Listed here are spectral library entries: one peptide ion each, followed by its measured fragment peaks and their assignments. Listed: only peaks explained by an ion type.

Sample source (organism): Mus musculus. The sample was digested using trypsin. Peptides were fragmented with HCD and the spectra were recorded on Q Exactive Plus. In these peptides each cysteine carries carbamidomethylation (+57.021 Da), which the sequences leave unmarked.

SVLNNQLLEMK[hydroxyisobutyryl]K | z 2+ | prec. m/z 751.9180
129.103 , 36.7 y1-H2O; 130.087 , 25.5 y1-NH3; 147.113 , 43.9 y1; 159.113 , 100.0 a2;
187.108 , 85.4 b2; 300.193 , 8.5 b3; 357.156 , 11.2 int(NNQ); 361.244 , 46.9 y2;
470.242 , 14.8 int(LNNQ); 475.221 , 7.9 int(EMK[hydroxyisobutyryl]); 492.287 , 29.9 y3; 603.328 , 14.0 y4-H2O;
621.334 , 37.7 y4; 734.417 , 48.2 y5; 847.498 , 33.0 y6; 958.534 , 11.4 y7-NH3;
975.560 , 11.0 y7; 1089.604 , 19.7 y8; 1203.654 , 20.0 y9; 1299.718 , 7.7 y10-NH3
Est. probability: 90%

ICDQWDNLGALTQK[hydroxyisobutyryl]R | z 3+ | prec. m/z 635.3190
101.071 , 5.1 Q immonium; 133.043 , 4.5 C(cam) immonium; 159.092 , 20.0 W immonium; 175.120 , 22.1 y1;
187.144 , 11.5 int(LT-CO); 197.129 , 4.3 int(LT-H2O); 215.139 , 4.8 int(LT); 230.078 , 7.8 int(DN);
242.149 , 4.5 int(LGA); 244.093 , 5.2 int(DQ); 246.127 , 5.8 a2; 274.124 , 15.2 b2;
276.066 , 7.6 int(CD); 302.116 , 4.4 int(WD); 372.225 , 12.5 y2-NH3; 389.150 , 7.0 b3;
389.251 , 12.9 y2; 404.126 , 19.0 int(CDQ); 416.156 , 5.7 int(WDN); 430.177 , 4.1 int(DQW);
517.211 , 14.3 b4; 517.312 , 32.9 y3; 590.207 , 6.2 int(CDQW); 618.360 , 86.5 y4;
703.290 , 6.3 b5; 713.437 , 5.8 y5-H2O; 731.443 , 51.3 y5; 802.482 , 32.4 y6;
818.324 , 8.3 b6; 841.491 , 6.4 y7-H2O; 842.484 , 4.9 y7-NH3; 859.503 , 100.0 y7;
915.336 , 8.6 b7-NH3; 932.363 , 16.6 b7; 972.591 , 6.0 y8
Est. probability: 90%

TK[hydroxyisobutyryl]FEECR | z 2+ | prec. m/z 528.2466
120.081 , 3.2 F immonium; 158.093 , 3.3 y1-NH3; 175.119 , 8.5 y1; 249.125 , 1.9 int(FE-CO);
277.120 , 2.4 int(FE); 288.191 , 6.4 a2; 298.178 , 2.8 b2-H2O; 316.187 , 10.7 b2;
318.124 , 6.1 y2-NH3; 335.151 , 16.1 y2; 447.170 , 1.9 y3-NH3; 463.259 , 3.1 b3;
464.194 , 12.1 y3; 477.723 , 2.6 y6++; 575.225 , 2.7 y4-H2O; 576.216 , 2.3 y4-NH3;
593.236 , 21.5 y4; 723.283 , 4.2 y5-NH3; 740.305 , 100.0 y5; 954.446 , 5.6 y6
Est. probability: 90%

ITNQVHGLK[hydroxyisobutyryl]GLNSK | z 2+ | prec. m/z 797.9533
110.071 , 25.2 H immonium; 129.102 , 34.2 y1-H2O; 130.086 , 18.1 y1-NH3; 147.113 , 25.9 y1;
187.144 , 42.8 a2; 215.139 , 19.2 b2; 216.098 , 10.3 int(TN); 216.135 , 13.1 y2-H2O;
234.146 , 43.4 y2; 243.110 , 47.1 int(NQ); 308.170 , 12.0 int(HGL); 311.172 , 16.1 b3-H2O;
329.185 , 15.2 b3; 331.165 , 19.6 y3-NH3; 342.179 , 9.6 int(NQV); 344.156 , 35.1 int(TNQ);
348.189 , 54.0 y3; 385.247 , 13.1 int(GLK[hydroxyisobutyryl]); 443.228 , 14.2 int(TNQV); 457.241 , 27.8 b4;
518.297 , 48.6 y5; 520.301 , 18.8 y9++; 522.304 , 18.1 int(HGLK[hydroxyisobutyryl]); 528.315 , 11.4 a5;
539.284 , 9.7 b5-NH3; 556.309 , 9.5 b5; 665.373 , 18.4 a6; 693.367 , 15.0 b6;
732.429 , 45.3 y6; 750.392 , 27.1 b7; 789.451 , 12.6 precursor-NH3++; 845.505 , 14.6 y7;
863.480 , 39.5 b8; 885.515 , 9.6 y8-NH3; 902.531 , 80.8 y8; 1021.563 , 11.8 y9-H2O;
1039.595 , 100.0 y9; 1077.606 , 15.6 b9; 1134.630 , 16.9 b10; 1138.640 , 18.5 y10
Est. probability: 90%